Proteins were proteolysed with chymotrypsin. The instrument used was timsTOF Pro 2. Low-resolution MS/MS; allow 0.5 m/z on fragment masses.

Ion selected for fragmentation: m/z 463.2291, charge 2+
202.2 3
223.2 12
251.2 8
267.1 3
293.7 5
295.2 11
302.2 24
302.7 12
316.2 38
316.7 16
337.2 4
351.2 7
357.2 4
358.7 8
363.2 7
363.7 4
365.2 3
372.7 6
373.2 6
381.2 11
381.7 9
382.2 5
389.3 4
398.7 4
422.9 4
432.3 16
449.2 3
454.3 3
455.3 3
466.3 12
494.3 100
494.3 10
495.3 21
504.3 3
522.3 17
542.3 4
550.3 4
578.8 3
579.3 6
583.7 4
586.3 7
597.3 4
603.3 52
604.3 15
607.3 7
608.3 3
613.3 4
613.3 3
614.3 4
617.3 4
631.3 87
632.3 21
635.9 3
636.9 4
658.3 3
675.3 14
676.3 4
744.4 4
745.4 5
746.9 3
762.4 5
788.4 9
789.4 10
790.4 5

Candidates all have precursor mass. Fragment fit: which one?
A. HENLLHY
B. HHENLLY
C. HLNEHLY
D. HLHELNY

Answer C: HLNEHLY.

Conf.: 99%
Peak identities: 223.2 -> a2, 251.2 -> b2, 295.2 -> y2, 316.2 -> b5++, 337.2 -> a3, 365.2 -> b3, 432.3 -> y3, 466.3 -> a4, 494.3 -> b4, 603.3 -> a5, 613.3 -> b5-H2O, 614.3 -> b5-NH3, 631.3 -> b5, 632.3 -> b5 M+1, 658.3 -> y5-NH3, 675.3 -> y5, 676.3 -> y5 M+1, 744.4 -> b6, 788.4 -> y6